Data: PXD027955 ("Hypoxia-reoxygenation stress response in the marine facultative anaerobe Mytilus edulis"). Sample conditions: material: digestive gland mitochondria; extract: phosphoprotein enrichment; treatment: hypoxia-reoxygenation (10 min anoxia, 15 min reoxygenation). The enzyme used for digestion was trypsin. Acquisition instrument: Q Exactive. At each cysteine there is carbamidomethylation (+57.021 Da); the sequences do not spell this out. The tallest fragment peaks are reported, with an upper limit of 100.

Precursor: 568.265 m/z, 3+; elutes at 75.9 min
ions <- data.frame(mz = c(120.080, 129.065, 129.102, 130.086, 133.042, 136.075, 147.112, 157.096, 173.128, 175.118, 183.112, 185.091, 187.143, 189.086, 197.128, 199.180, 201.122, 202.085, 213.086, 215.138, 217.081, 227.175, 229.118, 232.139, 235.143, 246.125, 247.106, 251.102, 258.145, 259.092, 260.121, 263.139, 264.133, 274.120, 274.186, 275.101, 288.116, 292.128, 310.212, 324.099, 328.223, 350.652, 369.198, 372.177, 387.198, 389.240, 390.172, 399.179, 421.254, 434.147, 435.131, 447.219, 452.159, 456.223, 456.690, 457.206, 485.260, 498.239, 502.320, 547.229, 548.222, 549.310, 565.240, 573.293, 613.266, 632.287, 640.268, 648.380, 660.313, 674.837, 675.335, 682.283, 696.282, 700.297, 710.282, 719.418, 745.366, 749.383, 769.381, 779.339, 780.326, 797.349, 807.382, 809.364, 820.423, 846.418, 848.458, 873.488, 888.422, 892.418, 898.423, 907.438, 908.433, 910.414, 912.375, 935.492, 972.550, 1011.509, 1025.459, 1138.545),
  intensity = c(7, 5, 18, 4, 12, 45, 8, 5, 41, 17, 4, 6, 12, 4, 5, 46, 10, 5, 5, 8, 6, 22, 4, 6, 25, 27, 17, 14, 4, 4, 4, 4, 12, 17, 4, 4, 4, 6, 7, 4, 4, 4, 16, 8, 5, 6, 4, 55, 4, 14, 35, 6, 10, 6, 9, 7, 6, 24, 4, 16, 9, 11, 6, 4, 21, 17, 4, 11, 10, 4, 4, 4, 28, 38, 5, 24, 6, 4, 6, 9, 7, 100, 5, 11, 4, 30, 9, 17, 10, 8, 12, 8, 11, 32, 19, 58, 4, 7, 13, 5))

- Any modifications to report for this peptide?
  No, nothing to report.

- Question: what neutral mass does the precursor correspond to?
  In daltons, 1701.773, from (m/z − 1.00728) × 3.

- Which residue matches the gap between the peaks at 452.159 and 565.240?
  Taking the difference yields 113.081, in agreement with leucine or isoleucine (L/I), residue mass 113.084.

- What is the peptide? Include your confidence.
  QYCIILDPSDEHGR (99%)

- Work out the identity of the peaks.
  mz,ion
133.042,C(cam) immonium
136.075,Y immonium
157.096,internal PS-CO
175.118,y1
185.091,internal PS
199.180,internal II-CO
201.122,internal LD-CO
213.086,internal DP
227.175,internal II
229.118,internal LD
232.139,y2
264.133,a2
274.120,b2-H2O
275.101,b2-NH3
292.128,b2
324.099,internal YC
350.652,y6^2
369.198,y3
390.172,y7-H2O^2
399.179,y7^2
434.147,b3-H2O
435.131,b3-NH3
452.159,b3
456.690,y8^2
498.239,y4
547.229,b4-H2O
565.240,b4
613.266,y5
660.313,b5-H2O
682.283,y6-H2O
700.297,y6
779.339,y7-H2O
780.326,y7-NH3
797.349,y7
888.422,b7-H2O
912.375,y8
1025.459,y9
1138.545,y10

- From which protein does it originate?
  Major vault protein (MEDL_1285, A0A8S3PSE1), residues 308 to 321 (shared; other genes: 2).

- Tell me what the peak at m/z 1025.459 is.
  That peak, m/z 1025.459, is y9: the last 9 residues (LDPSDEHGR), charge 1+.

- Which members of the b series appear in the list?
  b2, b3 and b4.

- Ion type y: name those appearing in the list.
  y1, y2, y3, y4, y5, y6, y7, y8, y9 and y10.